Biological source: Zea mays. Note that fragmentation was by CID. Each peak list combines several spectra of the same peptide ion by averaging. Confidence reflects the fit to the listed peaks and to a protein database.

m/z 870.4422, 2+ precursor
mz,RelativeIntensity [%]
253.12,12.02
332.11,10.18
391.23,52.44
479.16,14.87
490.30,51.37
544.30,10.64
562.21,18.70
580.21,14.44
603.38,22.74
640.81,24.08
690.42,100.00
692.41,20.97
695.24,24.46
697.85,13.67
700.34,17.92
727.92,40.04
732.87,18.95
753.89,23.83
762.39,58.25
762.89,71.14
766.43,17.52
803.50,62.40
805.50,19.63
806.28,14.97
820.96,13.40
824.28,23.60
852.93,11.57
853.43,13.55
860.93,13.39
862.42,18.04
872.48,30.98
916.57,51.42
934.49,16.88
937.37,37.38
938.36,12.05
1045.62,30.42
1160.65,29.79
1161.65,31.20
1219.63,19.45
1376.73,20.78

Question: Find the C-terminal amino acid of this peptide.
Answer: K (lysine).

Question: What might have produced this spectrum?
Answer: SEFSEDELLSLVLMK
Chance of being right: 99%

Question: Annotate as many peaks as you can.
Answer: SED internal (332.11), y3 (391.23), y4 (490.30), b5-18 (562.21), b5 (580.21), y5 (603.38), y6 (690.42), b6 (695.24), y13-17^2 (753.89), y13^2 (762.39), y13^2+i (762.89), y7 (803.50), b7-18 (806.28), b7 (824.28), y8 (916.57), b8 (937.37), b8+i (938.36), y9 (1045.62), y10 (1160.65), y10+i (1161.65), y12 (1376.73)

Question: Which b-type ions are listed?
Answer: b5, b6, b7 and b8.

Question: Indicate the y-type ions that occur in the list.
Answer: y3, y4, y5, y6, y7, y8, y9, y10, y12 and y13.

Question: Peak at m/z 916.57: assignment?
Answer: You are looking at y8 at m/z 916.57, which corresponds to the last 8 residues (LLSLVLMK), charge 1+.